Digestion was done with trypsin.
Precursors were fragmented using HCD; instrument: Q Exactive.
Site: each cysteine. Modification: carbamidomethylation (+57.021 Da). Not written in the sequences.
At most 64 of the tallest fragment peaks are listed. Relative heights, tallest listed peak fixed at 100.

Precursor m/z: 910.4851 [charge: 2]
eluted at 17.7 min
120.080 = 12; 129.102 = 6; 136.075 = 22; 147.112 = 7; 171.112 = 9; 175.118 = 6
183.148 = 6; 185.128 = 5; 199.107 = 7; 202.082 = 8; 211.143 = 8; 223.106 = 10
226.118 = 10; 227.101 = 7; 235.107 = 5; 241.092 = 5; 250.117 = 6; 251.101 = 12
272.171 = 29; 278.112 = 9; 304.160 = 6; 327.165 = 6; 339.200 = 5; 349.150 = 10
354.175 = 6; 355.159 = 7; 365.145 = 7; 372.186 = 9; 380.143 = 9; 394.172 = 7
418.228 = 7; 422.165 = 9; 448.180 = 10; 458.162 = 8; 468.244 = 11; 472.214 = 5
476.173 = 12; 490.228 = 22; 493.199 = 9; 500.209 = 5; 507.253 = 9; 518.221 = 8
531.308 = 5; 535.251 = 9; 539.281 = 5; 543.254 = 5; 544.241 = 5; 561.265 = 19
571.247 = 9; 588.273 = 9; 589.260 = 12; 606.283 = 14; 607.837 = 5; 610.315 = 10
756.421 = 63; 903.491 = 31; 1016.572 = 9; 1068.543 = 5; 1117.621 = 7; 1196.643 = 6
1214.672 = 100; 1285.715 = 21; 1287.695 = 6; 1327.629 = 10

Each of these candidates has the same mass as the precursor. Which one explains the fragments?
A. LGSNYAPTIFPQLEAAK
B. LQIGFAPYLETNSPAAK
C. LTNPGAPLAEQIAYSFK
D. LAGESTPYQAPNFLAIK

Best fit: A

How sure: almost certain
Ion assignments:
m/z 147.11: y1+
m/z 418.23: y4+
m/z 531.31: y5+
m/z 756.42: y7+
m/z 903.49: y8+
m/z 1016.57: y9+
m/z 1117.62: y10+
m/z 1214.67: y11+
m/z 607.84: y11++
m/z 1285.72: y12+
m/z 171.11: b2+
m/z 372.19: b4+
m/z 535.25: b5+
m/z 606.28: b6+
m/z 129.10: y1-H2O+
m/z 354.18: b4-H2O+
m/z 355.16: b4-NH3+
m/z 518.22: b5-NH3+
m/z 588.27: b6-H2O+
m/z 589.26: b6-NH3+
m/z 507.25: a5+
m/z 199.11: PT internal
m/z 202.08: SN internal
m/z 226.12: PQ internal
m/z 235.11: YA internal
m/z 250.12: NY-CO internal
m/z 278.11: NY internal
m/z 339.20: PQL internal
m/z 349.15: NYA internal
m/z 365.15: SNY internal
m/z 422.17: GSNY internal
m/z 468.24: PQLE internal
m/z 539.28: PQLEA internal
m/z 610.32: PQLEAA internal
m/z 120.08: Imm-F
m/z 136.08: Imm-Y